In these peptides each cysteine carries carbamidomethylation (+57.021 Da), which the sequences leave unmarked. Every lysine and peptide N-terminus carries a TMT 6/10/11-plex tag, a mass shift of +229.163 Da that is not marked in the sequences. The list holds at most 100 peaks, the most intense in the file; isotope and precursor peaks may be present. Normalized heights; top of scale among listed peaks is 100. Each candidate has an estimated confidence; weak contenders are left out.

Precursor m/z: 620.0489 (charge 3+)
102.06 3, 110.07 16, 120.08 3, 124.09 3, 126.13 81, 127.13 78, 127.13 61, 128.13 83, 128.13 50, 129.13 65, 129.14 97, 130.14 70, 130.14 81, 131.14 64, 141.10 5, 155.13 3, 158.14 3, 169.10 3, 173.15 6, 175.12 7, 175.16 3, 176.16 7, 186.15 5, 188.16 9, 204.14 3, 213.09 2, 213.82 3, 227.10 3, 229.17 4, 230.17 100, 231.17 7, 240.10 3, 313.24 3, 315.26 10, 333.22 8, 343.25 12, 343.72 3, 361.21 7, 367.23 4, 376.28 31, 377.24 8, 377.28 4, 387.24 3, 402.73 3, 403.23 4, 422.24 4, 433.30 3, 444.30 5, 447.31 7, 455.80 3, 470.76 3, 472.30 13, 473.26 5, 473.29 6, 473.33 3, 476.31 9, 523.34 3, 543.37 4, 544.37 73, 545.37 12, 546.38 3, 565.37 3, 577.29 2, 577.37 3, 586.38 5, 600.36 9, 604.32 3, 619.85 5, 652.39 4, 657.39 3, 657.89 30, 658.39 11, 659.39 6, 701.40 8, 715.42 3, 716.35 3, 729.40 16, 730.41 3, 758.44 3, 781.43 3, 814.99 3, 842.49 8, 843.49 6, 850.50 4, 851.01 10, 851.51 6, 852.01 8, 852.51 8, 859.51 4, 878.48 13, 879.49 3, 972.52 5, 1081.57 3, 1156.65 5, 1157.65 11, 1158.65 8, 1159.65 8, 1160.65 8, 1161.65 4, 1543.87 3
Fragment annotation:
102.06: Imm-E
126.13: reporter
127.13: reporter
127.13: reporter
128.13: reporter
128.13: reporter
129.13: reporter
129.14: reporter
130.14: reporter
130.14: reporter
131.14: reporter
230.17: tag ion
231.17: tag ion isotope
315.26: a1+
343.25: b1+
376.28: y1+
377.28: y1+ isotope
444.30: a2+
447.31: y2+
472.30: b2+
544.37: y3+
545.37: y3+ isotope
565.37: y6++
586.38: internal LKD
600.36: b3+
657.89: b7++
658.39: b7++ isotope
701.40: a4+
715.42: internal ELKD
729.40: b4+
730.41: b4+ isotope
758.44: y9++
842.49: b5+
843.49: b5+ isotope
Possible sequences:
* LEQELKDPAK, 99%
Modified residues: only the fixed ones
Formula: C75[13C]12H147N16[15N]3O24
Monoisotopic mass: 1857.1180 Da
Mass error: +3.7 ppm
Bond coverage: 8 of 9
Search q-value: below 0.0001
Protein: DCN1-like protein 2 (Dcun1d2, Q8BZJ7)
Position in protein: 144-153
Precursor neutral mass: 1857.125 Da

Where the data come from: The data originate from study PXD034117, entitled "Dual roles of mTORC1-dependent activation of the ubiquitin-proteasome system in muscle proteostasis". The sample analysed here came from Mus musculus. Proteins were digested with trypsin. Which instrument? Q Exactive HF.